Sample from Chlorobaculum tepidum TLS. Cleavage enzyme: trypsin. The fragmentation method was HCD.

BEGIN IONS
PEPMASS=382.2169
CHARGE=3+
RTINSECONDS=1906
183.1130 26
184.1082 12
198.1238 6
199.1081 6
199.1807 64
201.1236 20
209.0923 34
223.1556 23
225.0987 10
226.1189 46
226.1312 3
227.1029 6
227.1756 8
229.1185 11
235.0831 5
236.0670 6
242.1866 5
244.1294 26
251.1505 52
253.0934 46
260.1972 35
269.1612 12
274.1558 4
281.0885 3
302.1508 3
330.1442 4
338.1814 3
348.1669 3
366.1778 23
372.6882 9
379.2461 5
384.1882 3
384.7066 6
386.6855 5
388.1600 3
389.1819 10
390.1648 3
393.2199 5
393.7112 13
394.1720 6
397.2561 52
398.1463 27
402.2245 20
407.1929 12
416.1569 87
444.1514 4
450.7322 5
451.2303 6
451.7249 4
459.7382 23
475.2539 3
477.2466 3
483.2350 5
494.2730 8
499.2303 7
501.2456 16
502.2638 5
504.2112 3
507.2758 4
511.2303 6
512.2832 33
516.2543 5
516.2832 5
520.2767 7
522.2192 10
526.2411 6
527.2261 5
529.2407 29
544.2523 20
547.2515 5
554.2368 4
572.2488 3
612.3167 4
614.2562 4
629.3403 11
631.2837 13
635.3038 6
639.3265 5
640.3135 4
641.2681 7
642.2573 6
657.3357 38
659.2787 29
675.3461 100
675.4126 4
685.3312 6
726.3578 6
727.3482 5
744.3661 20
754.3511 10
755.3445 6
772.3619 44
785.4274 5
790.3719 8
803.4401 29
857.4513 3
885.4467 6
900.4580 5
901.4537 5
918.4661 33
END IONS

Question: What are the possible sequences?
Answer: LLDKYDHLK
Match confidence: high, 99%

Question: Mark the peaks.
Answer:
ion	m/z
y2	260.1972
y3	397.2561
y4	512.2832
y5	675.3461
y6	803.4401
y6(2+)	402.2245
y7	918.4661
y7(2+)	459.7382
y8(2+)	516.2832
b2	227.1756
b7	885.4467
y2-H2O	242.1866
y3-H2O	379.2461
y4-H2O	494.2730
y5-H2O	657.3357
y6-H2O	785.4274
y6-H2O(2+)	393.2199
y6-NH3(2+)	393.7112
y7-H2O	900.4580
y7-H2O(2+)	450.7322
y8-H2O(2+)	507.2758
a2	199.1807
a7	857.4513
int. DHL	366.1778
int. DKY	407.1929
int. YDH	416.1569
int. LDKY	520.2767
int. DKYD	522.2192
int. YDHL	529.2407
int. KYDH	544.2523
y7-H2O M+1	901.4537

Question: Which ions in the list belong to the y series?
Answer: y2, y3, y4, y5, y6, y7 and y8.